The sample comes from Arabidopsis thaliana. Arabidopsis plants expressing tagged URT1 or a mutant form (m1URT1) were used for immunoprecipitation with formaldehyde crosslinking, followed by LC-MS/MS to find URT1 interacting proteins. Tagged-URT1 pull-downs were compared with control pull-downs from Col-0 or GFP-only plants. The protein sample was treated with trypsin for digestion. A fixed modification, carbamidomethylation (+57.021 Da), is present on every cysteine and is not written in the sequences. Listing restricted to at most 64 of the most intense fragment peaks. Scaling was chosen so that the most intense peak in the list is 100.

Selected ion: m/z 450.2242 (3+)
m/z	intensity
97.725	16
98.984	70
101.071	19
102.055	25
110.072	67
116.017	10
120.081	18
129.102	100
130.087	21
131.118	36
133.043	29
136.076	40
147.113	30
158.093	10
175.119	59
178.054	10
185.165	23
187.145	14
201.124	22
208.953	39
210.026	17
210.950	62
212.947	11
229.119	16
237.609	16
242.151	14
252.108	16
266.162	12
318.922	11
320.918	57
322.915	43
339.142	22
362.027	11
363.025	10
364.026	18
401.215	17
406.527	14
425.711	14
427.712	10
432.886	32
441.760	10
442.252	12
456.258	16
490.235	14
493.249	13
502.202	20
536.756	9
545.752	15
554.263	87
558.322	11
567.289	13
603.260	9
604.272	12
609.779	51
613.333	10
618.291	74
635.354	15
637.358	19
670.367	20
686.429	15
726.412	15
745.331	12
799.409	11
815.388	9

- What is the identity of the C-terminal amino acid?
  R, that is, arginine.

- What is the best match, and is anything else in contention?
  LQQERDEFQR [very high]

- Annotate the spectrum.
  imm Q = 101.071, imm E = 102.055, imm F = 120.081, y1-17 = 158.093, y1 = 175.119, b2 = 242.151, y6^2 = 425.711, y7^2 = 490.235, y8-17^2 = 545.752, y8^2 = 554.263, y9-17^2 = 609.779, y9^2 = 618.291